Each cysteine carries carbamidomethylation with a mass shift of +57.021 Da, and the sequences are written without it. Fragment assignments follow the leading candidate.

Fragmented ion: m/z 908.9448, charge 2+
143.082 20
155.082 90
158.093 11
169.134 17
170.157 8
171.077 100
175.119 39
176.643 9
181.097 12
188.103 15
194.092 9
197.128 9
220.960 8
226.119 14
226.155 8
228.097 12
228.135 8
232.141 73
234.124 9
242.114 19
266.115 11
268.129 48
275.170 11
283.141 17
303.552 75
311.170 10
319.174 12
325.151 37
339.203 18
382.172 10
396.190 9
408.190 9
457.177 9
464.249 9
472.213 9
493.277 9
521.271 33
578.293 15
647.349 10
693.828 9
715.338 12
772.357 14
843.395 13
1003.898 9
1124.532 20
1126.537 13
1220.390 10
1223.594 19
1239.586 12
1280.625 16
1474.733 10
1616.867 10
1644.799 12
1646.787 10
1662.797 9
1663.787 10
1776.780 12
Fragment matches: [(175.119, "y1 +R"), (232.141, "y2 +G"), (319.174, "y3 +S"), (715.338, "y7"), (772.357, "y8 +G"), (843.395, "y9 +A"), (1239.586, "y13"), (1662.797, "y18"), (155.082, "b2 +GP"), (268.129, "b3 +P(ox)"), (325.151, "b4 +G"), (521.271, "b6 +PV"), (578.293, "b7 +G"), (158.093, "y1-NH3"), (1474.733, "y16-H2O"), (1644.799, "y18-H2O"), (493.277, "a6"), (143.082, "internal P(ox)G-CO"), (169.134, "internal PV-CO"), (171.077, "internal P(ox)G"), (197.128, "internal PV"), (226.119, "internal AGP"), (311.170, "internal GPVG"), (339.203, "internal LAGP"), (464.249, "internal PP(ox)GPV"), (1663.787, "y18 isotope")]
Proposed peptide: GPP(ox)GPVGP(ox)P(ox)GLAGPP(ox)GESGR (prob. 0.40); or GPP(ox)GP(ox)VGPP(ox)GLAGPP(ox)GESGR (prob. 0.25)
Too few site-determining ions to place the modification firmly.
Observed mass: 1815.875 Da

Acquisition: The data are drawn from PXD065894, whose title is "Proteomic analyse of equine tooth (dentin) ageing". The sample was obtained from Equus caballus. Sample details: material: dentin. The protease used was trypsin. The mass spectrometer was Q Exactive HF.